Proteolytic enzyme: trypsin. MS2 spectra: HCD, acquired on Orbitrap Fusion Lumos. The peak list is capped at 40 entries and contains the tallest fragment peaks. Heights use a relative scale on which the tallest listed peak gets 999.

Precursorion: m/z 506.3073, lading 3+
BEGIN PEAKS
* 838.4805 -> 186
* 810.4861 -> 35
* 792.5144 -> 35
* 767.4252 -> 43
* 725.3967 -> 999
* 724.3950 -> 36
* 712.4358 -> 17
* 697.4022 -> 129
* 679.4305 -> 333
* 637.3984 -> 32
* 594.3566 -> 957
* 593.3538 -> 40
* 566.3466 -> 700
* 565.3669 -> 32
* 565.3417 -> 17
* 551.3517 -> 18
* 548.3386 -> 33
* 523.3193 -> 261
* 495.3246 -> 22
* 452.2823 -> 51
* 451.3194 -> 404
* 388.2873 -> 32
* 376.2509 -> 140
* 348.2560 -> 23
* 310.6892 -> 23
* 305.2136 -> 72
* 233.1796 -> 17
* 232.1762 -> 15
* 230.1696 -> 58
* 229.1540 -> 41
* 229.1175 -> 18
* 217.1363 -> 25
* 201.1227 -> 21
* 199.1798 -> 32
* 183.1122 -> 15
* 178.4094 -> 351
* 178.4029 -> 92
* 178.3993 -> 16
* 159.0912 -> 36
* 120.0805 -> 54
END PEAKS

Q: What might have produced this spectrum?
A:
1. [TMTpro]-AFAMIIDK[TMTpro] (99%)

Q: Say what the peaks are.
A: 451.32 -> y1+ | 566.35 -> y2+ | 679.43 -> y3+ | 792.51 -> y4+ | 376.25 -> b1+ | 523.32 -> b2+ | 594.36 -> b3+ | 725.40 -> b4+ | 838.48 -> b5+ | 548.34 -> y2-H2O+ | 348.26 -> a1+ | 495.32 -> a2+ | 697.40 -> a4+ | 810.49 -> a5+ | 201.12 -> ID-CO internal | 229.12 -> ID internal | 120.08 -> imm(F) | 305.21 -> intact tag

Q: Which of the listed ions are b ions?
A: b1, b2, b3, b4 and b5.

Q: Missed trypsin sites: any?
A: No, none.

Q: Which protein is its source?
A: Poly(rC)-binding protein 1 (PCBP1, Q15365), residues 71 to 78 (other genes whose proteins hold it: 1).